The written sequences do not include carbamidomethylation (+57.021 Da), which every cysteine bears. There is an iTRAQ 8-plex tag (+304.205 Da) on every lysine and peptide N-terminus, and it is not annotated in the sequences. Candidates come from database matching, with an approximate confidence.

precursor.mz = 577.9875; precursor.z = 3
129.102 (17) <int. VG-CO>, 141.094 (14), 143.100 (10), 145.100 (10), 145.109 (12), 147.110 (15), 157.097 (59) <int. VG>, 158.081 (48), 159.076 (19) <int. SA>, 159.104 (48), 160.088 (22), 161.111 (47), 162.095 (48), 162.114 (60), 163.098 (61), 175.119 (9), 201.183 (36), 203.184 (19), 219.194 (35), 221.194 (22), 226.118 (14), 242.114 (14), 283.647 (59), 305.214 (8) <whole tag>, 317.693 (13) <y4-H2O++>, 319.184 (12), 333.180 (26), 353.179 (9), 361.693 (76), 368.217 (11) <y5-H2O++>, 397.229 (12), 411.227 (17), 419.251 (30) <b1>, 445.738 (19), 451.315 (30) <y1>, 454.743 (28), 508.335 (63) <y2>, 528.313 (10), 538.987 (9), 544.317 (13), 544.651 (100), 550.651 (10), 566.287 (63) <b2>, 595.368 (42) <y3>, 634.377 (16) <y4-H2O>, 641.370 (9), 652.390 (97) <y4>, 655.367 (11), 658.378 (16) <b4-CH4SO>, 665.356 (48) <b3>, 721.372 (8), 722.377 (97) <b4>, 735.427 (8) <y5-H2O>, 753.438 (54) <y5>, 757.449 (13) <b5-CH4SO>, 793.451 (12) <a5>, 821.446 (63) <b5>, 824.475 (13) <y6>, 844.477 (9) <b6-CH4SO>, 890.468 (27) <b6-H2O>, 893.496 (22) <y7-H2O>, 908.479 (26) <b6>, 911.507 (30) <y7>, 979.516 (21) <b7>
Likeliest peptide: NM(ox)VGVSATGSGK
Chance of being right: 0.99
Alternatives: none
Modified residues: oxidation on M2; Formula: C58[13C]14H126N20[15N]2O24S; Precursor error: -2.3 ppm; Matched intensity: 49%; Backbone bonds with an ion: 11 of 11; Observed mass: 1730.941 Da

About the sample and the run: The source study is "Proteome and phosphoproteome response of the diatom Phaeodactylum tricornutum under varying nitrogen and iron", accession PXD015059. Organism: Phaeodactylum tricornutum. Conditions of this sample: material: cells; fraction: fraction 2. Instrument used: LTQ Orbitrap Velos.